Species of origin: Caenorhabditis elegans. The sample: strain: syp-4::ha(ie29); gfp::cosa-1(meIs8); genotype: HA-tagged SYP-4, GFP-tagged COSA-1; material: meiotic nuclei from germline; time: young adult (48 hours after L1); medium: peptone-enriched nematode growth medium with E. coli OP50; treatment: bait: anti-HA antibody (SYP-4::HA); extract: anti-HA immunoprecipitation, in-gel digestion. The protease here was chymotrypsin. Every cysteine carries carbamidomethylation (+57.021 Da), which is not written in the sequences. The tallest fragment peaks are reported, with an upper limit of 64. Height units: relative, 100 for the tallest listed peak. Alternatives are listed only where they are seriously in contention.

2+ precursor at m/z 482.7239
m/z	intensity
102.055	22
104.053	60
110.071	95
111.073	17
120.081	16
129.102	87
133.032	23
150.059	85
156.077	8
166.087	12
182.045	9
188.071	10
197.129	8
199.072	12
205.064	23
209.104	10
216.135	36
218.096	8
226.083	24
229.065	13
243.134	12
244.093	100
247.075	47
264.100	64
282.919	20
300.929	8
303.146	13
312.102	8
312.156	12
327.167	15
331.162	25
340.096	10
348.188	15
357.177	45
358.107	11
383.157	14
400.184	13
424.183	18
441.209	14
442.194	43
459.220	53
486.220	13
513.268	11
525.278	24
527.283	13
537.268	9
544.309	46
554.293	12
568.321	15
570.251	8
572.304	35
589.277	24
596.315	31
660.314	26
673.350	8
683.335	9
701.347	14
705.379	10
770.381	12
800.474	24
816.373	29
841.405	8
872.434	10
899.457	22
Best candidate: SKDQIENM
Confidence: very high
Modifications: none; Theoretical neutral mass: 963.4331 Da; Share of listed intensity explained: 41%; Backbone bonds with an ion: 6 of 7; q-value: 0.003; From protein: Heat shock protein hsp-6 (hsp-6, P11141); Protein positions: 533-540; Taxon: Caenorhabditis elegans; Order not fixed by the main ion series: S1-K2
Identified fragments: [(150.059, "y1"), (264.100, "y2"), (216.135, "b2"), (331.162, "b3"), (459.220, "b4"), (572.304, "b5"), (701.347, "b6"), (247.075, "y2-NH3"), (441.209, "b4-H2O"), (442.194, "b4-NH3"), (554.293, "b5-H2O"), (683.335, "b6-H2O"), (544.309, "a5"), (673.350, "a6"), (357.177, "int(DQI)"), (486.220, "int(DQIE)"), (102.055, "imm(E)"), (104.053, "imm(M)")]